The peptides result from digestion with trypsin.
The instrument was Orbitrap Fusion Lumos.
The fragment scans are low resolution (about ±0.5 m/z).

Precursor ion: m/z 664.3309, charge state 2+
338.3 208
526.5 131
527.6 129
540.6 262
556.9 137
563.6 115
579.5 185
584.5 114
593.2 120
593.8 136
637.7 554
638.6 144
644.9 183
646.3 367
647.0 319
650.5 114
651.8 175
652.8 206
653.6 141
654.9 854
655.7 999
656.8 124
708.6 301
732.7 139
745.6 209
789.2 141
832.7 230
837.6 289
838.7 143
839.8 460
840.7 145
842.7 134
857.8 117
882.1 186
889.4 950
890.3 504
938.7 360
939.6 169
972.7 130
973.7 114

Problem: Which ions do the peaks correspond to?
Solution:
338.3,y2+ +YR
579.5,y4+ +QI
708.6,y5+ +E
837.6,y6+ +E
938.7,y7+ +T
526.5,y8++ +L
972.7,b8-H2O+
655.7,p-H2O++
838.7,y6+ M+1
939.6,y7+ M+1

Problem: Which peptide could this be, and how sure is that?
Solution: EFLTEEQIYR
Conf.: firm
Also possible: none

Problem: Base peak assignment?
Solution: m/z: 655.7 | Ion: p-H2O++ | Description: the whole peptide after loss of water

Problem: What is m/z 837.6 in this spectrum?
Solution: That's y6+ at m/z 837.6, in other words the last 6 residues (EEQIYR), charge 1+.

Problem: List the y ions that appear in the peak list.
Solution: y2, y4, y5, y6, y7 and y8.

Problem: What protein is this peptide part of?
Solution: Glucose-6-phosphate 1-dehydrogenase (SELMODRAFT_156908, D8SNE8), residues 203 to 212; it is shared, with other genes numbering 1.